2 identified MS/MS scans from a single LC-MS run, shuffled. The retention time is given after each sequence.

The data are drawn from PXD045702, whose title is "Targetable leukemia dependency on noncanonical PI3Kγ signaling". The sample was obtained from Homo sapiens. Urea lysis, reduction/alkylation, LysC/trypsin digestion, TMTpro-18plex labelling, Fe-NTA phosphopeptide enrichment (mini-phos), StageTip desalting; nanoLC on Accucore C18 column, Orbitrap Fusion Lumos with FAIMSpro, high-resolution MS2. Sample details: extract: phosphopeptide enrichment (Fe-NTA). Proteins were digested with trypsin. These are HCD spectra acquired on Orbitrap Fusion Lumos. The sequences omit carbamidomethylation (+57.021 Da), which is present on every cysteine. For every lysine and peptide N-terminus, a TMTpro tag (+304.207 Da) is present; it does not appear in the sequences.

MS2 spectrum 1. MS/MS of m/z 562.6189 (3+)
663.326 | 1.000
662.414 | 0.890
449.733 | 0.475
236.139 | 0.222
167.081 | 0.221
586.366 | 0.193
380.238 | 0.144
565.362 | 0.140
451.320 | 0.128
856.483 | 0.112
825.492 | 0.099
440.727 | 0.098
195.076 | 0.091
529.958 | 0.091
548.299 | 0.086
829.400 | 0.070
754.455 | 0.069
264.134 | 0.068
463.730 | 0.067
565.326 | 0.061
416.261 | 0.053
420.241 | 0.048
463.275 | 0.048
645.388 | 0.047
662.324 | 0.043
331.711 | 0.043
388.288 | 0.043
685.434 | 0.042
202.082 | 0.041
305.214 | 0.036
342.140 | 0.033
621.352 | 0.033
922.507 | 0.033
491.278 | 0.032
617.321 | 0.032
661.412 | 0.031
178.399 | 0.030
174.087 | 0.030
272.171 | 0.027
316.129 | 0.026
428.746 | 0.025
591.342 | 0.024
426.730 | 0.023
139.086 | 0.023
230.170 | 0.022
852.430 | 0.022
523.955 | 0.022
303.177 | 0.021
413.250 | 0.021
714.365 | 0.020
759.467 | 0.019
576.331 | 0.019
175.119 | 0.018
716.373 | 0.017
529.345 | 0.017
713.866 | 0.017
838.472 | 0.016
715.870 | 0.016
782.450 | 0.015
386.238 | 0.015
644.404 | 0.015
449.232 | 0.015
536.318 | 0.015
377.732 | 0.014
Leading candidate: DAGDPS[Phospho]PPNK (99%)
Explained peaks: 305.21 -> tag ion, 331.71 -> y3^2+, 380.24 -> y4^2+, 420.24 -> b1, 451.32 -> y1, 491.28 -> b2, 529.96 -> precursor-H3PO4^3+, 548.30 -> b3, 565.36 -> y2, 644.40 -> y3-H2O, 645.39 -> y3-NH3, 662.41 -> y3, 663.33 -> b4, 759.47 -> y4, 829.40 -> b6-H3PO4
tR = 16.6 min

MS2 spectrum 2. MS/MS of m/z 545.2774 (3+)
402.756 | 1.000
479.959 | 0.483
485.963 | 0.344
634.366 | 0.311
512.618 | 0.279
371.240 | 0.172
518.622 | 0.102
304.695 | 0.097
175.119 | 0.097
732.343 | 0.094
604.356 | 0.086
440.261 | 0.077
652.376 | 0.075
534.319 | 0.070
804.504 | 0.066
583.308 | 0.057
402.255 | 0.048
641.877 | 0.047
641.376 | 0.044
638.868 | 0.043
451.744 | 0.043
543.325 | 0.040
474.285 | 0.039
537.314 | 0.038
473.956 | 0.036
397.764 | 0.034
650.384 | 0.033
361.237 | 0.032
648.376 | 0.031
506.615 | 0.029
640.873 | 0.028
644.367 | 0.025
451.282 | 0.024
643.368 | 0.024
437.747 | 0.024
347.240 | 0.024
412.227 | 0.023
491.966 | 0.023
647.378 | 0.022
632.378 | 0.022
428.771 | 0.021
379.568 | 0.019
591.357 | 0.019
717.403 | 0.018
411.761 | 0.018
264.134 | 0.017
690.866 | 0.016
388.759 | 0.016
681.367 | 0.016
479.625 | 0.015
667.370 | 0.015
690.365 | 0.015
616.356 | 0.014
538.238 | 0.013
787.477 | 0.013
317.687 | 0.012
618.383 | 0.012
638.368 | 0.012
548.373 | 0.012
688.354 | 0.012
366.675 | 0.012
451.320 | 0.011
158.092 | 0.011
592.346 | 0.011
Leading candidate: FRLT[Phospho]PPS[Phospho]PVR (99%)
Explained peaks: 158.09 -> y1-NH3, 175.12 -> y1, 304.70 -> b2^2+, 317.69 -> y6-H3PO4^2+, 361.24 -> b3^2+, 366.68 -> y6^2+, 371.24 -> y3, 402.76 -> b4-H3PO4^2+, 440.26 -> y4-H3PO4, 451.28 -> b5-H3PO4^2+, 451.74 -> b4^2+, 512.62 -> precursor-H3PO4^3+, 537.31 -> y5-H3PO4, 538.24 -> y4, 583.31 -> b7-H3PO4^2+, 591.36 -> b2-NH3, 634.37 -> y6-H3PO4, 681.37 -> b9-H3PO4^2+, 732.34 -> y6, 804.50 -> b4-H3PO4
tR = 69.6 min